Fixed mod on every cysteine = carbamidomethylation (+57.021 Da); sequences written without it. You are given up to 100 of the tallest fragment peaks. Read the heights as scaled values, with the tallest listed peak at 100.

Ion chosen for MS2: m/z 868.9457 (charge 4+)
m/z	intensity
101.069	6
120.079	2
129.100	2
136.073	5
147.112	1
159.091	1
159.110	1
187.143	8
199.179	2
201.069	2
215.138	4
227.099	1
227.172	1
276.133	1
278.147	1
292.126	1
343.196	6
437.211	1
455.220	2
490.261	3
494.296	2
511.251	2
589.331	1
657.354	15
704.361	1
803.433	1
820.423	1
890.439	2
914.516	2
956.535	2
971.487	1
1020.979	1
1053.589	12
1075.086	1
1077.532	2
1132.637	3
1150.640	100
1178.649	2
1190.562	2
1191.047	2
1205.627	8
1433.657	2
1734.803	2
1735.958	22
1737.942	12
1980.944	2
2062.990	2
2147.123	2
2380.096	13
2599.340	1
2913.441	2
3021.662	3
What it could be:
* TIQFVDWCPTGFK[Crotonyl]VGINYQPPTVVPGGDLAK - 30%
Observed mass: 3471.754 Da
Ions assigned:
m/z 101.069: imm Q
m/z 120.079: imm F
m/z 136.073: imm Y
m/z 147.112: y1
m/z 159.091: imm W
m/z 187.143: a2
m/z 215.138: b2
m/z 276.133: QF internal
m/z 292.126: YQ internal
m/z 343.196: b3
m/z 490.261: b4
m/z 494.296: PPTVV internal
m/z 511.251: PGGDLA internal
m/z 589.331: b5
m/z 657.354: y7
m/z 704.361: b6
m/z 890.439: b7
m/z 956.535: y10
m/z 1053.589: y11
m/z 1132.637: y12-H2O
m/z 1150.640: y12
m/z 2913.441: b25

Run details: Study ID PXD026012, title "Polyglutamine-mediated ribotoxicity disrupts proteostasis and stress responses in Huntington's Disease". The study covers Homo sapiens and Mus musculus. The study asks how polyglutamine-expanded huntingtin disrupts translation, leading to ribosome pausing, collisions and eIF5A depletion in Huntington's disease models. Proteomics was done on isolated polysomes, including RNase-digested polysomes, and on detergent-resistant aggregate fractions from HD mouse brain and cultured cells. Protease used: trypsin. Fragment peaks have been charge-reduced to 1+ wherever their charge could be determined.